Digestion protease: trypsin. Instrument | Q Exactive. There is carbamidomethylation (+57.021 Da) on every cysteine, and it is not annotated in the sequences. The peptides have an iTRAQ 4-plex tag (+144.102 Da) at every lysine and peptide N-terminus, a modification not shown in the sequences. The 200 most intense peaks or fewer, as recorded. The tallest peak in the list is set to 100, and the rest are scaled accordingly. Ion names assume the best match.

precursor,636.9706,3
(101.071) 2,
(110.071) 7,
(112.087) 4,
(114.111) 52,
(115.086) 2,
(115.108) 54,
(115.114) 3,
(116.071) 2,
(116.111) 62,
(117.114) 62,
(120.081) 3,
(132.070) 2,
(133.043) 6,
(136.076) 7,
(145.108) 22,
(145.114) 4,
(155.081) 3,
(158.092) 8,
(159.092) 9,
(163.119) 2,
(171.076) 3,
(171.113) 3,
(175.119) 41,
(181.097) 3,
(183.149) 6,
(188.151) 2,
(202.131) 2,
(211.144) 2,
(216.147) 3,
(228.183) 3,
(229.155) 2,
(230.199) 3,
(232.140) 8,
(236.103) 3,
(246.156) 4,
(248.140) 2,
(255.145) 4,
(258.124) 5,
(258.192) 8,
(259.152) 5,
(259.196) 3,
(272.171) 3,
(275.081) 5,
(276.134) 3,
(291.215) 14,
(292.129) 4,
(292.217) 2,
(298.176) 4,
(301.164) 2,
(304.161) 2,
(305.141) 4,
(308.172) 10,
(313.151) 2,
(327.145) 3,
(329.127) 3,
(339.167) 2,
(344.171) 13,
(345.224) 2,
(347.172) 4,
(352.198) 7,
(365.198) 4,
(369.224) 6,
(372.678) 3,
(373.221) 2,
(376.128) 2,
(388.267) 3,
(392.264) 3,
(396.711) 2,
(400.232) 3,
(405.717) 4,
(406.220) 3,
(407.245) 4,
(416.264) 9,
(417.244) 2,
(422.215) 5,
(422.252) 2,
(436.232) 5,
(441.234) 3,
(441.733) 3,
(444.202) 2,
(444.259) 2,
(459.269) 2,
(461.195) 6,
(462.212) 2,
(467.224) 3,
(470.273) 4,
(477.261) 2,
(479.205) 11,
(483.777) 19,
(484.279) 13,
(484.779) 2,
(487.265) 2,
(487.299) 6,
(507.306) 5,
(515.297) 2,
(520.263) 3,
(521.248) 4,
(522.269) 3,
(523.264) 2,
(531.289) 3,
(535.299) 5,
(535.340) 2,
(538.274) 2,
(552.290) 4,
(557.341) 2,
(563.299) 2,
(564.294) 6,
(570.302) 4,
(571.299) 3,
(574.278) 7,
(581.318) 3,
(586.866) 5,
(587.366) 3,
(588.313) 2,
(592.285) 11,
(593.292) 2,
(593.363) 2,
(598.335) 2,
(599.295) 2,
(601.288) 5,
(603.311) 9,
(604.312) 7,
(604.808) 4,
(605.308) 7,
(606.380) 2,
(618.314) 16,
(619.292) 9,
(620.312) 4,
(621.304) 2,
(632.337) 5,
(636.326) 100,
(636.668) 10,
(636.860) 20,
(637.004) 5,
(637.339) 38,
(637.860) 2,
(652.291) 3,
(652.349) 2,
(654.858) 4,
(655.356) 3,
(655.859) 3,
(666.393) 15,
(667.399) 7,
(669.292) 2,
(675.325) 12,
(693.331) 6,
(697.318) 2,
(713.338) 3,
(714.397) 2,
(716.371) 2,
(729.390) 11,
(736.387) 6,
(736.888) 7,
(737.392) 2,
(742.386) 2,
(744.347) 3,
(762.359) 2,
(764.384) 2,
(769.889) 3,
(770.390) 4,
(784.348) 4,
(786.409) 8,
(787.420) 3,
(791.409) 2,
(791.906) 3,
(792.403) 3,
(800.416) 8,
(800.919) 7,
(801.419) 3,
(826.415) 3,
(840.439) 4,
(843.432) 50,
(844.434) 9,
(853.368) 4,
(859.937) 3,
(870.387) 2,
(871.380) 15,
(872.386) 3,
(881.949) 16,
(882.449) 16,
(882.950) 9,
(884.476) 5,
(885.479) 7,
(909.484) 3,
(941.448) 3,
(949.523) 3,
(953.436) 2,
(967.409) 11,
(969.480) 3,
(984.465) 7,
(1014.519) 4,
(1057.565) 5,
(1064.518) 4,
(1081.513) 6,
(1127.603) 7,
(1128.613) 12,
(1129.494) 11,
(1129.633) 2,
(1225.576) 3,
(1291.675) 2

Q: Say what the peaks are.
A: reporter ion (116.111) | reporter ion (117.114) | reporter ion (115.108) | reporter ion (114.111) | y8 (843.432) | y1 (175.119) | intact tag (145.108) | b5-H2O (675.325) | y6 (729.390) | b7 (967.409) | b3 (479.205) | b4 (592.285) | y8 M+1 (844.434) | y7 (786.409) | y1-NH3 (158.092) | b4-H2O (574.278) | b3-H2O (461.195) | imm(C(cam)) (133.043) | b5 (693.331) | a4 (564.294) | y8^2+ (422.215) | y5 (632.337) | b6 (853.368) | b1 (305.141) | y6^2+ (365.198) | imm(R-NH3) (112.087) | y10-NH3^2+ (520.263) | y8-NH3 (826.415) | y4 (531.289) | reporter ion (115.114) | b4 M+1 (593.292) | y3 (417.244) | y2 (304.161) | int. PTN (313.151) | int. TCN (376.128)

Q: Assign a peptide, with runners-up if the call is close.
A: CSSITCNVGGPTNLER [secure, 99%]

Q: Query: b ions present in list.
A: b1, b3, b4, b5, b6 and b7.

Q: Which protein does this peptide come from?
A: Glycosylphosphatidylinositol anchored molecule like 2 (Gml2, G5E8L7), residues 123 to 138.

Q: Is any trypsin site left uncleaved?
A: There are none.